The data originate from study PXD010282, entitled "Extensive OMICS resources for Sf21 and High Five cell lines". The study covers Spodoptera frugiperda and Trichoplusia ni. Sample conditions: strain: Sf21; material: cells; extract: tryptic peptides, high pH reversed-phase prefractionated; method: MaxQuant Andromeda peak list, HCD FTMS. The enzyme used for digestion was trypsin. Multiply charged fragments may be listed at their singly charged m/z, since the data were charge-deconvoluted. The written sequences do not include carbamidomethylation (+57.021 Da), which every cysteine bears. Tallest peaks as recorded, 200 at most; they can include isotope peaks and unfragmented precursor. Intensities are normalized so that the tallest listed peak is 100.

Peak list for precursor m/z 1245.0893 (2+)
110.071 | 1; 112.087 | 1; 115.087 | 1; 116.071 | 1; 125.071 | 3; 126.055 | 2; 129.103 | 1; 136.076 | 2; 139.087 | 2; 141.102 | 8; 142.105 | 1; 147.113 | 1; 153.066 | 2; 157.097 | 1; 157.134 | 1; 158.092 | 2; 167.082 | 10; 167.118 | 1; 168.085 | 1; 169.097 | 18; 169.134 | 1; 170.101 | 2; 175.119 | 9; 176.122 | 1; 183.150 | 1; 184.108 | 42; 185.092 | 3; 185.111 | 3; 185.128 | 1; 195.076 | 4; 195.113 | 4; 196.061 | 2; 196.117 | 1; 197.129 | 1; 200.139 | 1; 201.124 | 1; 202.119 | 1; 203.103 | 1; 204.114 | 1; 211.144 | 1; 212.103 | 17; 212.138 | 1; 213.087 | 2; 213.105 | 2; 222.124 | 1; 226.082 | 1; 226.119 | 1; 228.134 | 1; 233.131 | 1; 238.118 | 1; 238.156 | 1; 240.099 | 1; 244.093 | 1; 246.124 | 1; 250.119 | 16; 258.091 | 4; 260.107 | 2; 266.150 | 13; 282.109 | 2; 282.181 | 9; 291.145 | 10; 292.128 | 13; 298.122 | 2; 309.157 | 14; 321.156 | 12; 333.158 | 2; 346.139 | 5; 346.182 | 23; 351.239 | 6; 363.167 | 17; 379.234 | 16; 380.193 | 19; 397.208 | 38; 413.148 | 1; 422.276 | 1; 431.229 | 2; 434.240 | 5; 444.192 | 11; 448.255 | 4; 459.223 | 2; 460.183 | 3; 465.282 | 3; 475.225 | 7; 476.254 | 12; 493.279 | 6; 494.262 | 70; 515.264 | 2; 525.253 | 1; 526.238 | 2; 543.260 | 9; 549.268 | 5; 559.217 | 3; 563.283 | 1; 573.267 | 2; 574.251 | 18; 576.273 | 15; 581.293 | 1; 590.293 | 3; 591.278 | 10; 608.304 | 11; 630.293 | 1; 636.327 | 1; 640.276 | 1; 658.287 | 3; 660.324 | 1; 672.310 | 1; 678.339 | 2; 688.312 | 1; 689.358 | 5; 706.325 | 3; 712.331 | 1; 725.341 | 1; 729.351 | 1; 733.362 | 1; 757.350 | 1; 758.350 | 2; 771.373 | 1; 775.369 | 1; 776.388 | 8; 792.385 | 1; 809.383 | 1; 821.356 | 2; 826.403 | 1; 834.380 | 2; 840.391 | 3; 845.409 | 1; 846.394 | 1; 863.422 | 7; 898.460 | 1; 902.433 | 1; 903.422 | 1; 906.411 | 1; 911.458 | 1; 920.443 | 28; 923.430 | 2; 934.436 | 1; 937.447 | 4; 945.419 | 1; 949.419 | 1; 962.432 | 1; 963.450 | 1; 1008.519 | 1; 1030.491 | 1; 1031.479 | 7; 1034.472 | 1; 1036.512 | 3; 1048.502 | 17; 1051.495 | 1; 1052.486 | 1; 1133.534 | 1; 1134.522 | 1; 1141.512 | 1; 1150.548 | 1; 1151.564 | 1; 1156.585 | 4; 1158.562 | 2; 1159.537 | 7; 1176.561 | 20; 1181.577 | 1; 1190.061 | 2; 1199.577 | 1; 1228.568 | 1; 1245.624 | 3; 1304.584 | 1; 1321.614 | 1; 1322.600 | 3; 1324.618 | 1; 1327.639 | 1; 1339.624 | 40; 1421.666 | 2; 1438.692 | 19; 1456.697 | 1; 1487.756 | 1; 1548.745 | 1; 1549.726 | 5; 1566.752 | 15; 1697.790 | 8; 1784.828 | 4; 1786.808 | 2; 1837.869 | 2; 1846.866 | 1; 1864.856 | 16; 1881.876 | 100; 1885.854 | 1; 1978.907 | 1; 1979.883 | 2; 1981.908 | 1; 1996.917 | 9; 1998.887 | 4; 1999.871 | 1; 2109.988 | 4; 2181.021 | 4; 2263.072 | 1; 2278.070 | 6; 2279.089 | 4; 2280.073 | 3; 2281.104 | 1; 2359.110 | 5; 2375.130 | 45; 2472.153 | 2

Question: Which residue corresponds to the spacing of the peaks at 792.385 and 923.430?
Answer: The observed gap, 131.045, agrees with the residue mass of methionine (M), 131.040.

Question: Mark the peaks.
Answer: 175.119 -> y(1) | 346.182 -> y(3) | 475.225 -> y(4) | 576.273 -> y(5) | 689.358 -> y(6) | 776.388 -> y(7) | 863.422 -> y(8) | 920.443 -> y(9) | 1048.502 -> y(10) | 1176.561 -> y(11) | 1339.624 -> y(12) | 1438.692 -> y(13) | 1566.752 -> y(14) | 1697.790 -> y(15) | 1784.828 -> y(16) | 1881.876 -> y(17) | 1996.917 -> y(18) | 2109.988 -> y(19) | 2181.021 -> y(20) | 2278.070 -> y(21) | 2375.130 -> y(22) | 212.103 -> b(2) | 309.157 -> b(3) | 380.193 -> b(4) | 493.279 -> b(5) | 608.304 -> b(6) | 792.385 -> b(8) | 923.430 -> b(9) | 1051.495 -> b(10) | 1150.548 -> b(11) | 158.092 -> y(1)-NH3 | 845.409 -> y(8)-H2O | 846.394 -> y(8)-NH3 | 902.433 -> y(9)-H2O | 903.422 -> y(9)-NH3 | 1030.491 -> y(10)-H2O | 1031.479 -> y(10)-NH3 | 1159.537 -> y(11)-NH3 | 1321.614 -> y(12)-H2O | 1322.600 -> y(12)-NH3 | 1421.666 -> y(13)-NH3 | 1548.745 -> y(14)-H2O | 1549.726 -> y(14)-NH3 | 840.391 -> y(15)-H2O++ | 1864.856 -> y(17)-NH3 | 1978.907 -> y(18)-H2O | 1979.883 -> y(18)-NH3 | 195.076 -> b(2)-NH3 | 291.145 -> b(3)-H2O | 292.128 -> b(3)-NH3 | 363.167 -> b(4)-NH3 | 476.254 -> b(5)-NH3 | 590.293 -> b(6)-H2O | 591.278 -> b(6)-NH3 | 775.369 -> b(8)-NH3 | 906.411 -> b(9)-NH3 | 1133.534 -> b(11)-NH3 | 184.108 -> a(2) | 465.282 -> a(5) | 141.102 -> int(PA-CO) | 157.097 -> int(PS-CO) | 157.134 -> int(AL-CO) | 167.082 -> int(PS-H2O) | 167.118 -> int(PP-CO) | 169.097 -> int(PA) | 185.092 -> int(PS) | 185.128 -> int(AL) | 195.113 -> int(PP) | 200.139 -> int(QV-CO) | 201.124 -> int(SL) | 213.087 -> int(DP) | 228.134 -> int(QV) | 260.107 -> int(MQ) | 266.150 -> int(PPA) | 282.181 -> int(PAL) | 379.234 -> int(PPAL) | 397.208 -> int(PALD) | 444.192 -> int(PSMQ) | 494.262 -> int(PPALD) | 543.260 -> int(PSMQV) | 581.293 -> int(PALDPS) | 706.325 -> int(PSMQVY) | 112.087 -> immonium R-NH3 | 136.076 -> immonium Y | 142.105 -> int(PA-CO) 13C | 168.085 -> int(PS-H2O) 13C | 170.101 -> int(PA) 13C | 176.122 -> y(1) 13C | 185.111 -> a(2) 13C | 196.117 -> int(PP) 13C | 213.105 -> b(2) 13C | 2279.089 -> y(21) 13C | 2280.073 -> y(21) 13C2

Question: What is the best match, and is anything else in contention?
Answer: NPPALDPSMQVYQQGSSLTEGNR
Conf.: very strong, 99%

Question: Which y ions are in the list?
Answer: y1, y3, y4, y5, y6, y7, y8, y9, y10, y11, y12, y13, y14, y15, y16, y17, y18, y19, y20, y21 and y22.

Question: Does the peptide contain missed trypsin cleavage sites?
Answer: Zero missed sites.

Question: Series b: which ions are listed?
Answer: b2, b3, b4, b5, b6, b8, b9, b10 and b11.